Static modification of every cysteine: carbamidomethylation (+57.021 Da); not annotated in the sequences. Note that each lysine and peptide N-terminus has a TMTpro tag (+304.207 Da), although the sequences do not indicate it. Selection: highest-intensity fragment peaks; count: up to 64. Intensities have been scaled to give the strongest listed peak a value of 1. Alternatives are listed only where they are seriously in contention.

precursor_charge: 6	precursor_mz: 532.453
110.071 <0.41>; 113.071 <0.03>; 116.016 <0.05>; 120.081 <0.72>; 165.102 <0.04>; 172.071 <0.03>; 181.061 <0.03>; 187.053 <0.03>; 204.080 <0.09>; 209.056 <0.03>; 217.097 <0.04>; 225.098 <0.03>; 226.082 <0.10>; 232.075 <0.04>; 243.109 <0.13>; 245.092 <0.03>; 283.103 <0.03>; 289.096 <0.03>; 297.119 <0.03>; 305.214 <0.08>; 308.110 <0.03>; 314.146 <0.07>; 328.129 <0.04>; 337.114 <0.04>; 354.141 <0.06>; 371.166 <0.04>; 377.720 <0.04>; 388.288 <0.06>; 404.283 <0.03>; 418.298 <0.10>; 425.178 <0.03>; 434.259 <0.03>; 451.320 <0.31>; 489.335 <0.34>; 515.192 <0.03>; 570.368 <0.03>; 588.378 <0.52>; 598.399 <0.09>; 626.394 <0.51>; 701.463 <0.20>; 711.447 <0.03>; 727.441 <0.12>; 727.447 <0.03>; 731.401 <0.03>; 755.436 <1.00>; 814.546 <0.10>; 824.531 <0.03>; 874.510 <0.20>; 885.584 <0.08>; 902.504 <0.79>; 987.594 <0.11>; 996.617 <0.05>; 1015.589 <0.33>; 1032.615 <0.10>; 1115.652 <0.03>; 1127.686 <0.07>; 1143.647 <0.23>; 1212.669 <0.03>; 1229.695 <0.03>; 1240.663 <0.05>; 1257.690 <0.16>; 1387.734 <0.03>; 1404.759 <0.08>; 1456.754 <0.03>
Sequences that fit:
  LAHEFLQNFCAGNQQNQALLHK (secure, 99%)
Chemical formula: C129[13C]14H223N37[15N]4O39S | Intensity explained: 87% | Protein match: Inositol 1,4,5-trisphosphate-gated calcium channel ITPR1 (Itpr1, P29994) | Protein positions: 1236-1257 | Taxon: Rattus norvegicus | Order not fixed by the main ion series: C10-Q15, N16-Q17
What each peak is:
y1: 451.320
y2: 588.378
y3: 701.463
y4: 814.546
y5: 885.584
y7: 1127.686
b1: 418.298
b2: 489.335
b3: 626.394
b4: 755.436
b5: 902.504
b6: 1015.589
b7: 1143.647
b8: 1257.690
b9: 1404.759
y2-18: 570.368
y6-17: 996.617
b8-17: 1240.663
b9-17: 1387.734
a3: 598.399
a4: 727.441
a5: 874.510
a6: 987.594
a7: 1115.652
a8: 1229.695
int(GN): 172.071
int(CA-28): 204.080
int(CA): 232.075
int(QN): 243.109
int(CAG): 289.096
int(NQA): 314.146
int(NQQ): 371.166
Imm-H: 110.071
Imm-F: 120.081
cleaved tag: 305.214

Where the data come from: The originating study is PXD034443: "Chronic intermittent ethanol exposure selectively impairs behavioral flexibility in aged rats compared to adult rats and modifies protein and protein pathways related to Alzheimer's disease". Organism: Rattus norvegicus. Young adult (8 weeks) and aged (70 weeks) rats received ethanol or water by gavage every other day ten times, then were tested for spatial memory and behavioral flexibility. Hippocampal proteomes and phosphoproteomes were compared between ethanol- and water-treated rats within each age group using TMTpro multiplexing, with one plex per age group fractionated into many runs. The sample: material: hippocampus; time: young adult (8 weeks old at start); tmt mix: ethanol gavage and water gavage rats; fraction: 17. Proteins were proteolysed with trypsin. The instrument used was Q Exactive HF.